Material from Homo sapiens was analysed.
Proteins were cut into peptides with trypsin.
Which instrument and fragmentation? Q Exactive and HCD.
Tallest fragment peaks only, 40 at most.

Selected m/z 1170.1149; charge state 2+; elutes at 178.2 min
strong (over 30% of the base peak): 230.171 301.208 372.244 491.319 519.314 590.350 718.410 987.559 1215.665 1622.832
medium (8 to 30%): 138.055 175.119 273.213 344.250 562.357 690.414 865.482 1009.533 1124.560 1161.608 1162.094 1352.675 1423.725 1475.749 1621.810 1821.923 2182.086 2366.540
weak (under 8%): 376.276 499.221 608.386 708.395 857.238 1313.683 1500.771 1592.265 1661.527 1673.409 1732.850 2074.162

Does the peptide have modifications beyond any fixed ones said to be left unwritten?
Yes - a TMT 6/10/11-plex tag on the N-terminus.

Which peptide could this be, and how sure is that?
#1 [+229.1629]-AAFAQFGSDLDAATQQLLSR (0.99)

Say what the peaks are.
{"175.119": "y1+", "230.171": "whole tag", "273.213": "a1+", "301.208": "b1+", "344.250": "a2+", "372.244": "b2+", "491.319": "a3+", "519.314": "b3+", "562.357": "a4+", "590.350": "b4+", "690.414": "a5+", "718.410": "b5+", "865.482": "b6+", "987.559": "y9+", "1009.533": "b8+", "1124.560": "b9+", "1161.608": "precursor-NH3++", "1215.665": "y11+", "1313.683": "y12-NH3+", "1352.675": "b11+", "1621.810": "y15+", "1732.850": "y16-NH3+"}

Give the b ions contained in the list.
b1, b2, b3, b4, b5, b6, b8, b9 and b11.

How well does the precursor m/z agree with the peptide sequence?
By calculation the m/z is 1170.1133, which means an error of +1.4 ppm.

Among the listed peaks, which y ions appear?
y1, y9, y11 and y15.

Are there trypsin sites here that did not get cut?
None.